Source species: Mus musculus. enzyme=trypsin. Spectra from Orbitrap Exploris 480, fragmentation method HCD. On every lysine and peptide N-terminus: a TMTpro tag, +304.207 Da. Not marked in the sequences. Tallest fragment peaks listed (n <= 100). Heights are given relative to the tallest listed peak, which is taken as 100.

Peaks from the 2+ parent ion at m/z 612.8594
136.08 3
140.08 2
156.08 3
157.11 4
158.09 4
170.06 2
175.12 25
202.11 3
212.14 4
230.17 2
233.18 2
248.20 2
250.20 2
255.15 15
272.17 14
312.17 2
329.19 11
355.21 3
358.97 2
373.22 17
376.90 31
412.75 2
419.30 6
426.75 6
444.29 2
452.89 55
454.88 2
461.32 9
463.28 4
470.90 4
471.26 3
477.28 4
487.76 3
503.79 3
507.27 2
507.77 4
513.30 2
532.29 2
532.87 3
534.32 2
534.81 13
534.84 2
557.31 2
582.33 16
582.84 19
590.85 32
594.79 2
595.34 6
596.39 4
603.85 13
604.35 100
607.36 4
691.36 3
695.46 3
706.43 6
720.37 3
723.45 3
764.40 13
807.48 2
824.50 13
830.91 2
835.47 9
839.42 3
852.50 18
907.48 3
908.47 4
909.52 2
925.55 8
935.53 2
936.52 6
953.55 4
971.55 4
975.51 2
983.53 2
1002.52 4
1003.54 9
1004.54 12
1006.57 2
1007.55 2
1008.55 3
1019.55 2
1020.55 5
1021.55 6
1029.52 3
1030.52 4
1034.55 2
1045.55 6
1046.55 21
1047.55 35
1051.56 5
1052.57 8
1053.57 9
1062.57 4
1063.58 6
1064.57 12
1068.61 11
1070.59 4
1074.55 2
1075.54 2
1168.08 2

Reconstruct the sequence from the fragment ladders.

The precursor, m/z 612.8594 with charge state 2+, has neutral mass 1223.704 Da.

y series, C-terminal residue first, counted from water plus a proton (19.018):
y1 175.12: +156.10 = R
y2 272.17: +97.05 = P
y3 373.22: +101.05 = T
y? 764.40: +391.18 = an open gap
Subtract the last y ion from the whole peptide (MH+): 460.31 = R with the terminal +304.21

b ladder as read from the N-terminus, with a proton (1.007) as the base:
b1 461.32: +460.31 = R with the terminal +304.21
b3 723.45: +262.13 = a gap (could be V + Y, in either order)
b4 852.50: +129.05 = E
b5 953.55: +101.05 = T
From: last b ion; to: whole peptide (MH+ - H2O); difference: 253.15 = a gap (could be P + R, in either order)

These singly charged ions give only part of the sequence: R{262.13}ETPR.

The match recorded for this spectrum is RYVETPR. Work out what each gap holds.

262.13 = YV (calculated 262.132)
Total: 1223.695 Da calculated, 1223.704 Da from the precursor.

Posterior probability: 0.99
Peak assignments: 136.08 -> imm Y, 157.11 -> y1-H2O+, 158.09 -> y1-NH3+, 175.12 -> y1+, 255.15 -> y2-NH3+, 272.17 -> y2+, 355.21 -> y3-H2O+, 373.22 -> y3+, 426.75 -> b4++, 461.32 -> b1+, 477.28 -> b5++, 596.39 -> a2+, 603.85 -> p-H2O++, 604.35 -> p-NH3++, 607.36 -> b2-NH3+, 695.46 -> a3+, 706.43 -> b3-NH3+, 723.45 -> b3+, 764.40 -> y6+, 824.50 -> a4+, 835.47 -> b4-NH3+, 852.50 -> b4+, 925.55 -> a5+, 935.53 -> b5-H2O+, 936.52 -> b5-NH3+, 953.55 -> b5+